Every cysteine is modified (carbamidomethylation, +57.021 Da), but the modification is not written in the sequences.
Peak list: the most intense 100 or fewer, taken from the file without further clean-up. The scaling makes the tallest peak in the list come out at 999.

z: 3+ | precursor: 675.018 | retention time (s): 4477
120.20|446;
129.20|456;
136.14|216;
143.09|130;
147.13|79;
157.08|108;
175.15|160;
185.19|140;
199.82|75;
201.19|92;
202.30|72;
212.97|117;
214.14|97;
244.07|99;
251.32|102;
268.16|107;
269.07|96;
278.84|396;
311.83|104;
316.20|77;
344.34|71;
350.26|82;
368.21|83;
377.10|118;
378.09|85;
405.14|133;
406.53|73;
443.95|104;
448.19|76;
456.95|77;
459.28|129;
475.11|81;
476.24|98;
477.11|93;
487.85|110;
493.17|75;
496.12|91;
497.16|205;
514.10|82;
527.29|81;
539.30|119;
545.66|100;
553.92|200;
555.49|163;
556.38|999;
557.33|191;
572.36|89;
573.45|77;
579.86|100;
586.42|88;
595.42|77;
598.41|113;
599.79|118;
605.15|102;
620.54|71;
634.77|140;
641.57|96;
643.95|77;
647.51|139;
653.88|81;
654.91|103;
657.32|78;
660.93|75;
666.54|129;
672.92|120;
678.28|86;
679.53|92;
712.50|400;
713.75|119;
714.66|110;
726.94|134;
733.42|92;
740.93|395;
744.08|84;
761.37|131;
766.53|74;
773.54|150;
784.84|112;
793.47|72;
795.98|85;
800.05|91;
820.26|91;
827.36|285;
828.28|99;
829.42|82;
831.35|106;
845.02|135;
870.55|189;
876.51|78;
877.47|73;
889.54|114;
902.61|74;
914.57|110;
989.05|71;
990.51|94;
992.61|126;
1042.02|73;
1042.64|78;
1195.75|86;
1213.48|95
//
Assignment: none found
Precursor neutral mass: 2022.032 Da

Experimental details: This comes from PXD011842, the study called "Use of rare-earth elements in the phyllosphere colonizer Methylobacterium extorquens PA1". The biological source of the sample is Methylorubrum extorquens PA1. Recorded for this sample: strain: PA1; material: bacterial cells. Protease used: trypsin. These are HCD spectra acquired on Orbitrap Fusion. The fragment scans are low resolution (about ±0.5 m/z).